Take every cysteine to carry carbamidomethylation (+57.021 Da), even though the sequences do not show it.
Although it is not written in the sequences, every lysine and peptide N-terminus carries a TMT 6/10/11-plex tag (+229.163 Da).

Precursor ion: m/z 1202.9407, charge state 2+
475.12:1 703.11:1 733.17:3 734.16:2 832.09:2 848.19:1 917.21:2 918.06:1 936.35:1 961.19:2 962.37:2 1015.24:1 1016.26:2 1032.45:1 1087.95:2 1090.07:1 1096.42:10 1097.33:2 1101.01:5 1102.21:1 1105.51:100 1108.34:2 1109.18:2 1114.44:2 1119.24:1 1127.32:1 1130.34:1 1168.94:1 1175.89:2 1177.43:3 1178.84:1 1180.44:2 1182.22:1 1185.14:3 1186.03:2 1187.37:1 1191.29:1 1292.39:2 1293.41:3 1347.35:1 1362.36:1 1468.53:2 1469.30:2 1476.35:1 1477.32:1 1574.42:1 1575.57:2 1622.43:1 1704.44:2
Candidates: {"IACEEEFS[+79.9663]DS[+79.9663]DEEGEGGR": "90%"}
Modifications: phosphorylation on S8 and phosphorylation on S10
Theoretical neutral mass: 2403.8654 Da
Mass error: +0.6 ppm
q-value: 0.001
Protein match: Histone deacetylase 1 (Hdac1, O09106)
Residues: 414-431
Observed mass: 2403.867 Da
Order not shown by the fragments: I1-E6, S8-D11, E12-R18
Fragment assignments: y7 (733.17), y9-H3PO4 (917.21), y9-H3PO4 13C (918.06), b6 (961.19), b7 (1108.34), b7 13C (1109.18), b8-H3PO4 (1177.43), b9-H3PO4 (1292.39), b11-H3PO4 (1574.42)

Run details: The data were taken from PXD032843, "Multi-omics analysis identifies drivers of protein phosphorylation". The sample was sourced from Mus musculus. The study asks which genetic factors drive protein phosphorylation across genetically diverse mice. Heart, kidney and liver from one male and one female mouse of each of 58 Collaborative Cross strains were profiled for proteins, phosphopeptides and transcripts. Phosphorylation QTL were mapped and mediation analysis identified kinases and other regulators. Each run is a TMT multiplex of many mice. Conditions of this sample: strain: Collaborative Cross strains (mixed in multiplex); material: liver; treatment: fasted 6 hours; extract: Fe-NTA phosphopeptide enrichment; multiplexed samples: male and female mice of 58 Collaborative Cross strains plus pooled reference. Protease: trypsin. Note that fragmentation was by CID. MS2 resolution: low (0.5 m/z tolerance).